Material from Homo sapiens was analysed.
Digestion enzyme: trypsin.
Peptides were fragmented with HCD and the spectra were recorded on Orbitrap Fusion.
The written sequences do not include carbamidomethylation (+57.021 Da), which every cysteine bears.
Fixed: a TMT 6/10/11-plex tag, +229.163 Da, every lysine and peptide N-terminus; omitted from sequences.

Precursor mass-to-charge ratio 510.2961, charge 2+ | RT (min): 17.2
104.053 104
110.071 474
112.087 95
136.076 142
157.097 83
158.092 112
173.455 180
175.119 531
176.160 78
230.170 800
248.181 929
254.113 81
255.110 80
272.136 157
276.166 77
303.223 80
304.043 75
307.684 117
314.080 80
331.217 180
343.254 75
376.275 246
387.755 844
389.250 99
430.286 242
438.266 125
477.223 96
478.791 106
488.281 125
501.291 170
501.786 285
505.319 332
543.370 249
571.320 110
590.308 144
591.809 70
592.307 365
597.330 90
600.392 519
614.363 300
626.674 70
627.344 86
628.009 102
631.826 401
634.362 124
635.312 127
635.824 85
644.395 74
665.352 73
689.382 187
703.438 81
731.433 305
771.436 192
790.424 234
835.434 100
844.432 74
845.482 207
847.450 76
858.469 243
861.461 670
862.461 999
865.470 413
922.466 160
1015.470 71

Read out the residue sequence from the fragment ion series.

The precursor ion at m/z 510.2961 carries charge 2+, so its neutral mass is 1018.578 Da.

y ladder as read from the C-terminus, with water plus a proton (19.018) as the base:
y1 175.119: +156.101 = R
y 477.223: +302.104 = an unassigned stretch
y 590.308: +113.085 = L/I
y 689.382: +99.074 = V
MH+ - last y ion: 330.20 = T with the terminal +229.16

In the b series, reading runs from the N-terminus and begins at a proton (1.007):
b1 331.217: +330.210 = T with the terminal +229.16
b2 430.286: +99.069 = V
b3 543.370: +113.084 = L/I
b4 600.392: +57.022 = G
b5 731.433: +131.041 = M
b6 845.482: +114.049 = N
(MH+ - H2O) less the final b ion: 156.09 = R

For the matched peptide, TVIGMNR, the calculated mass is 1018.580 Da. Caveat: nothing in these steps tells L from I.

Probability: 99%
Fragment assignments: 175.12 [y1] | 477.22 [y4] | 590.31 [y5] | 689.38 [y6] | 331.22 [b1] | 430.29 [b2] | 543.37 [b3] | 600.39 [b4] | 731.43 [b5] | 845.48 [b6] | 158.09 [y1-NH3] | 272.14 [y2-NH3] | 303.22 [a1] | 703.44 [a5] | 501.29 [precursor-H2O²⁺] | 501.79 [precursor-NH3²⁺] | 104.05 [M immonium] | 112.09 [R-NH3 immonium] | 230.17 [intact tag]